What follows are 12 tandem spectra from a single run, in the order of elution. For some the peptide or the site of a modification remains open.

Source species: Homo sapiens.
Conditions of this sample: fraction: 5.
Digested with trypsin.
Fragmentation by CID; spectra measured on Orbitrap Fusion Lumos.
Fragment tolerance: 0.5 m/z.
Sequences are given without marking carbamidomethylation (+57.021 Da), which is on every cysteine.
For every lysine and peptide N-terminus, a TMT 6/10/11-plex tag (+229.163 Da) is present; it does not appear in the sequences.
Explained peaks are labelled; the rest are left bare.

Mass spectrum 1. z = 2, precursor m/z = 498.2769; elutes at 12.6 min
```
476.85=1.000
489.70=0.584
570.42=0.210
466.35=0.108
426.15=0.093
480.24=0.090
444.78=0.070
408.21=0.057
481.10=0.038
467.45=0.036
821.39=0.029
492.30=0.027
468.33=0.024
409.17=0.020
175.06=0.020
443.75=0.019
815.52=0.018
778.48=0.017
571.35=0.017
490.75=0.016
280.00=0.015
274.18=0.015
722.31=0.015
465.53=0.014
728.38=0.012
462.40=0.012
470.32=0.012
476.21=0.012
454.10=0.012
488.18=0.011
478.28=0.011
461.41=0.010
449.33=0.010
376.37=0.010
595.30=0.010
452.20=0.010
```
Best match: none found

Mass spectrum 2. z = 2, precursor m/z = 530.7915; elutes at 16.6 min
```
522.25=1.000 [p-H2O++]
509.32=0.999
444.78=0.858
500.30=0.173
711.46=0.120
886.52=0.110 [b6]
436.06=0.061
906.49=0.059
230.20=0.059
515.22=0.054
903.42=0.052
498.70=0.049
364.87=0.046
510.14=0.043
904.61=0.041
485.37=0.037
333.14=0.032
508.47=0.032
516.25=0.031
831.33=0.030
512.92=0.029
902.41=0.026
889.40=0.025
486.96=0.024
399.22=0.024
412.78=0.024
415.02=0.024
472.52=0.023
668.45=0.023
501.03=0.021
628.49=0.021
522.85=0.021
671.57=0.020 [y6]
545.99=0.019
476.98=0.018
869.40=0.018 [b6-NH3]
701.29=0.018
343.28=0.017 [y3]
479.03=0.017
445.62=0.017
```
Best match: CSQLAPR
Certainty: 40%
Other contenders: -

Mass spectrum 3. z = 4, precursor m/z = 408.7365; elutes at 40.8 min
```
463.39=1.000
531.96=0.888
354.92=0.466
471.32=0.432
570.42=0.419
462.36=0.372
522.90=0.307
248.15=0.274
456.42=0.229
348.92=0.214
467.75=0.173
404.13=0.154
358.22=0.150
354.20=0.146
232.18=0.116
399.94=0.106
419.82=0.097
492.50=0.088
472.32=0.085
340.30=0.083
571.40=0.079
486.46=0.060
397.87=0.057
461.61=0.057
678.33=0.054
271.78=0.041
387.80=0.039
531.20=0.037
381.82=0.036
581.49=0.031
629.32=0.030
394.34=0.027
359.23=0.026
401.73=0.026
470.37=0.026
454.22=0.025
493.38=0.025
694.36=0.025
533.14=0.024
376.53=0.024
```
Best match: not identified

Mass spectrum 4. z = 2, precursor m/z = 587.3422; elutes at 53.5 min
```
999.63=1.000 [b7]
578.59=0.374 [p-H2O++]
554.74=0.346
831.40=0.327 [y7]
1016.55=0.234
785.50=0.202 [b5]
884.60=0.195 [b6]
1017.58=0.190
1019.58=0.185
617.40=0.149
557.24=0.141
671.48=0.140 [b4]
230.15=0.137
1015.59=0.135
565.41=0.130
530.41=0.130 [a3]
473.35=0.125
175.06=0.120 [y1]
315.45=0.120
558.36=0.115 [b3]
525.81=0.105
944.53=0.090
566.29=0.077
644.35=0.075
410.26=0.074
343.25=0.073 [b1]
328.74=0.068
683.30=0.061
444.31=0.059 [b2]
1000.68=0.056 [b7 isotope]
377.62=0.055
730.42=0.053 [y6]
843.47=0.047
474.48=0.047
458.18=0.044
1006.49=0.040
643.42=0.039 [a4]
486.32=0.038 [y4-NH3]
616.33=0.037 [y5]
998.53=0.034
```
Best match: LTNLNVDR
Certainty: 95%
Other contenders: -

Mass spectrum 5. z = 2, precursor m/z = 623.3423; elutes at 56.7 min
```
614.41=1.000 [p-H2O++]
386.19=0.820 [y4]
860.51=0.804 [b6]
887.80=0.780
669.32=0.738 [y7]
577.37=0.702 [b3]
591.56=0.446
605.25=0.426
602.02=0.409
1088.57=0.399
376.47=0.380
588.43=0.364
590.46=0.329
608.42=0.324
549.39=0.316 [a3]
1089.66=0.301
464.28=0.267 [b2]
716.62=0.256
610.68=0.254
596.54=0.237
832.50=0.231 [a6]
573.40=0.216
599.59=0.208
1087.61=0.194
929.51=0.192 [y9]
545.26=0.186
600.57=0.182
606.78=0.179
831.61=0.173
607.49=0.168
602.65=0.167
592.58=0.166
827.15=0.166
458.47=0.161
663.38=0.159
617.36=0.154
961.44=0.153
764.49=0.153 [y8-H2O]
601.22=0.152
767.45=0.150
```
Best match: SFLPGEGPGR
Certainty: 55%
Other contenders: -

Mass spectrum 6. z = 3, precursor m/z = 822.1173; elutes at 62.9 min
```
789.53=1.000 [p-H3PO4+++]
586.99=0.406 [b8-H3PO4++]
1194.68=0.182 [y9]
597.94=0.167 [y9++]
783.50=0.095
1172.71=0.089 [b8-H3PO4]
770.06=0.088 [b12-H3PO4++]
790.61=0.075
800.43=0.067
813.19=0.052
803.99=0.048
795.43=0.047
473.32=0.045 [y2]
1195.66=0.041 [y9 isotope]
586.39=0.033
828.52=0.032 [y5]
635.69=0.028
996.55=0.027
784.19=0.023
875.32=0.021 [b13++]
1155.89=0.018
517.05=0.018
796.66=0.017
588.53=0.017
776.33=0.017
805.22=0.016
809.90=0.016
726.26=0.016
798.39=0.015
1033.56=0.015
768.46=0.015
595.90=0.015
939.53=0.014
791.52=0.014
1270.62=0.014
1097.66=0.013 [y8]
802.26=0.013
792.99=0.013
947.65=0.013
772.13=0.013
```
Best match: SISASKAS(+79.97)PPGDLQNPK
Certainty: 65%
Other contenders: SISAS(+79.97)KASPPGDLQNPK (prob. 25%)

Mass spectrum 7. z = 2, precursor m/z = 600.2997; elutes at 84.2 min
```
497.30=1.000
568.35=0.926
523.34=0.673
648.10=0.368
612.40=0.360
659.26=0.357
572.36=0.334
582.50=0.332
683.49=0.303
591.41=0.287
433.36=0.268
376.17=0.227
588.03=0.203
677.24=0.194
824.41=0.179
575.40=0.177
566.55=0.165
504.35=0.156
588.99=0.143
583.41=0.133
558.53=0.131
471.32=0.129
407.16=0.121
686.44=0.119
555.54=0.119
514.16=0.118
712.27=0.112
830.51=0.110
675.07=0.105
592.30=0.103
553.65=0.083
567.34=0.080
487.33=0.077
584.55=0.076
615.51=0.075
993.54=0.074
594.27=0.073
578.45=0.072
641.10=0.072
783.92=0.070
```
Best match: unidentified

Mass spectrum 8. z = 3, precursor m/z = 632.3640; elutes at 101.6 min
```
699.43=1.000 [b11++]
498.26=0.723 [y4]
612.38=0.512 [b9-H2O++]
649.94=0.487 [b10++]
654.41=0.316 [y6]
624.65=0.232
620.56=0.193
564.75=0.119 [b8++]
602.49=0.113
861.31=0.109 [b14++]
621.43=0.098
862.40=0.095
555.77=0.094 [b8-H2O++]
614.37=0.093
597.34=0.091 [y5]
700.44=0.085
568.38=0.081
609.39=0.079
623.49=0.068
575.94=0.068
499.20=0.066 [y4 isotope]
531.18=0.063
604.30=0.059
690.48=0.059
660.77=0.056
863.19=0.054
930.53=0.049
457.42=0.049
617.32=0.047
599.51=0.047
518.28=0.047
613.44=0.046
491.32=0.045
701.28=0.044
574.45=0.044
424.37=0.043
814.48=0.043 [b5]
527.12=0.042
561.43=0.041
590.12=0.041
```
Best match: TEIQLVQSLGVPPER
Certainty: 90%
Other contenders: -

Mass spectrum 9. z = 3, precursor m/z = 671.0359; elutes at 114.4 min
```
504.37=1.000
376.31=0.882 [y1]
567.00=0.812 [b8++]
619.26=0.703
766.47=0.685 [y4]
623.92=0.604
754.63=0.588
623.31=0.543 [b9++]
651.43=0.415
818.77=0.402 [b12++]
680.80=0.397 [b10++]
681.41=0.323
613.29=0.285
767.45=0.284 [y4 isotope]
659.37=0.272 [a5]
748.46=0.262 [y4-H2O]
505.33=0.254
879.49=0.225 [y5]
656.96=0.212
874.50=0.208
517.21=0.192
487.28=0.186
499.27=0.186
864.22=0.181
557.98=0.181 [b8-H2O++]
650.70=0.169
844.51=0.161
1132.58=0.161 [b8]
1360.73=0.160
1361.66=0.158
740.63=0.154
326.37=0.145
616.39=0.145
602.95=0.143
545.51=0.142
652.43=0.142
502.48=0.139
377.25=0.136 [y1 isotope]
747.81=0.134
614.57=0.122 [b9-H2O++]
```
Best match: STLVGTY(+79.97)TINYLK
Certainty: 50%
Other contenders: ST(+79.97)LVGTYTINYLK (prob. 5%)

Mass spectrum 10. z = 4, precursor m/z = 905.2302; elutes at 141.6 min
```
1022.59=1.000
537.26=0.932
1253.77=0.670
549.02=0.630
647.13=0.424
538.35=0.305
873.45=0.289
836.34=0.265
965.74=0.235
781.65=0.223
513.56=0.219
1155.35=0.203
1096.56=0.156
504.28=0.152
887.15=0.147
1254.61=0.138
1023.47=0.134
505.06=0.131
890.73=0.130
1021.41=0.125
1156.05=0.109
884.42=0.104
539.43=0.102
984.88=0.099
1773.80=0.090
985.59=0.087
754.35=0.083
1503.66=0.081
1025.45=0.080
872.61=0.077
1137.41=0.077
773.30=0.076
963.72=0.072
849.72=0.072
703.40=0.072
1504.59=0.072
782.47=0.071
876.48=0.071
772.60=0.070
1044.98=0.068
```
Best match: no confident match

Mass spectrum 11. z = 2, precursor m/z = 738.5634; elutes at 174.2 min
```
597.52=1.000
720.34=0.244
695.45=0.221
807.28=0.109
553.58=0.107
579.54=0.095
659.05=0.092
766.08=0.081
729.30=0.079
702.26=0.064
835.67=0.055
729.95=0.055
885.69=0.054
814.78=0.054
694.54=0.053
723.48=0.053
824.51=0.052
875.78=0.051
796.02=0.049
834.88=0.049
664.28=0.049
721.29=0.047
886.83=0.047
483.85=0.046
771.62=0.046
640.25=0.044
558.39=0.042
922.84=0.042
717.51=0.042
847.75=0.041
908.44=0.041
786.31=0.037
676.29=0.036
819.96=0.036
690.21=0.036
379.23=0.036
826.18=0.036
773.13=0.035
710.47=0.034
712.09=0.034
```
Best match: unknown

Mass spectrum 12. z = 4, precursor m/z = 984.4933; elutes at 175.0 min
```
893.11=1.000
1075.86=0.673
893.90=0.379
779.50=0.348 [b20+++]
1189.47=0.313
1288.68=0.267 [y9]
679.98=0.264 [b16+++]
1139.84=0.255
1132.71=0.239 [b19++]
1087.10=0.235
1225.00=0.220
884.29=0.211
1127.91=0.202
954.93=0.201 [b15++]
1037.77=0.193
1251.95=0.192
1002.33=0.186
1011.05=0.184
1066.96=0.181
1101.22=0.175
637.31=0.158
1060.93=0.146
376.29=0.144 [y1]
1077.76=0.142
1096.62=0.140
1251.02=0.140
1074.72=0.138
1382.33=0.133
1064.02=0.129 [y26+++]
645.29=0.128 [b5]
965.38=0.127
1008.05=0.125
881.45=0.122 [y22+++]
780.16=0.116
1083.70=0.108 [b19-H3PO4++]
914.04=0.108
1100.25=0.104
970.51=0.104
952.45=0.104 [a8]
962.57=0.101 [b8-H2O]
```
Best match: AGSSLTSFQWRPS(+79.97)GHQGLGAQLAETRDPQDAK
Certainty: 20%
Other contenders: AGSSLTS(+79.97)FQWRPSGHQGLGAQLAETRDPQDAK (prob. 20%); AGS(+79.97)SLTSFQWRPSGHQGLGAQLAETRDPQDAK (prob. 10%); AGSS(+79.97)LTSFQWRPSGHQGLGAQLAETRDPQDAK (prob. 10%)